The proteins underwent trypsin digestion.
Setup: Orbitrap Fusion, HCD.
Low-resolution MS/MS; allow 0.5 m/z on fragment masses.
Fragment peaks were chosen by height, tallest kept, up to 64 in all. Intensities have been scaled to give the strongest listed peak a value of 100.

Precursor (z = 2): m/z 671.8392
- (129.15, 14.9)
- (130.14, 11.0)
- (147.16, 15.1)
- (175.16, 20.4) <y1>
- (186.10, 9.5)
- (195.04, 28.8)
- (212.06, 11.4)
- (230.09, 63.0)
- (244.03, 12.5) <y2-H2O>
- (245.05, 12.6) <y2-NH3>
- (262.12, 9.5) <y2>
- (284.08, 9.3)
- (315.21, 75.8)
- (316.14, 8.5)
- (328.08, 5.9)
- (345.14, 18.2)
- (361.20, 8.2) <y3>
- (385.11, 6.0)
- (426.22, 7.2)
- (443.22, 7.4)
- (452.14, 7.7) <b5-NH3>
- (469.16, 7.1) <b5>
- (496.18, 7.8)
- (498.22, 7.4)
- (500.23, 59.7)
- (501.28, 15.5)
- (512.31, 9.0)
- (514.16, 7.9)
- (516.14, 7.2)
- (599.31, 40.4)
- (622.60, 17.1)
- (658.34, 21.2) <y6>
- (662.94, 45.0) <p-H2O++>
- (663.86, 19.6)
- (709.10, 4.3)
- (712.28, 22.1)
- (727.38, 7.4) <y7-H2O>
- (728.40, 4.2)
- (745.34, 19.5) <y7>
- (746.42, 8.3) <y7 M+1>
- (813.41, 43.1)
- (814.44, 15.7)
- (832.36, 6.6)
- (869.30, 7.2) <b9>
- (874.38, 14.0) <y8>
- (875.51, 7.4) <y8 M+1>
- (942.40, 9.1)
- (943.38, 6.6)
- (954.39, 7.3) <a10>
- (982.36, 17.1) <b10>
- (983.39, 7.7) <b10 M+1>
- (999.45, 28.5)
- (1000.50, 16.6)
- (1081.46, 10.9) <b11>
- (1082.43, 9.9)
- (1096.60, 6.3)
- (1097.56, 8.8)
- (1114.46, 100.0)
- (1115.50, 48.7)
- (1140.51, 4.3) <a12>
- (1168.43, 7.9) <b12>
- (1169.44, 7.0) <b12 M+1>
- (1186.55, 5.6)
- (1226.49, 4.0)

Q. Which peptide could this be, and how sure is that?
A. [Gln->pyro-Glu]-QGSGRESPSLVSR
Reliability: 99%

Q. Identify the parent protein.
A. Ataxin-2-like protein (Atxn2l, Q7TQH0), residues 331 to 343.

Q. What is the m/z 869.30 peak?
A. You are looking at b9 at m/z 869.30, which corresponds to the first 9 residues (QGSGRESPS), charge 1+.